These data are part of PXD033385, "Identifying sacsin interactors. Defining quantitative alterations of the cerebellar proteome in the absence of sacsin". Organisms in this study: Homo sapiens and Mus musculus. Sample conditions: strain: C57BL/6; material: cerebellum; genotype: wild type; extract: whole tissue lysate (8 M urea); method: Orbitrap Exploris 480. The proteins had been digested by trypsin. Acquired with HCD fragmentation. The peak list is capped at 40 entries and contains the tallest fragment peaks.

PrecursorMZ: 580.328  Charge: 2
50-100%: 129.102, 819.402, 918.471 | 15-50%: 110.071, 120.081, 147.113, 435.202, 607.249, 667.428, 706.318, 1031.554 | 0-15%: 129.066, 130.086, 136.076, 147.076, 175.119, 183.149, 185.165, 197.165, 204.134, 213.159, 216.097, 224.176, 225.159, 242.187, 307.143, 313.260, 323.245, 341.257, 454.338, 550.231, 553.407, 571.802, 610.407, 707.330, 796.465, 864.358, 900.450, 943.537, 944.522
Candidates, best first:
1. KLVIVGDGACGK (firm, 99%)
Formula: C50H90N14O15S
Monoisotopic mass: 1158.6431 Da
Explained intensity: 74%
Bond coverage: 10 of 11
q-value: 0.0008
Fragment annotation:
- internal GA, 129.066
- y1-H2O, 129.102
- y1-NH3, 130.086
- y1, 147.113
- internal LV-CO, 185.165
- y2, 204.134
- internal LV, 213.159
- b2-H2O, 224.176
- b2-NH3, 225.159
- b2, 242.187
- y3, 307.143
- a3, 313.260
- b3-H2O, 323.245
- b3, 341.257
- y5, 435.202
- b4, 454.338
- y6, 550.231
- b5, 553.407
- y7, 607.249
- y8, 706.318
- y9, 819.402
- y10, 918.471
- y11, 1031.554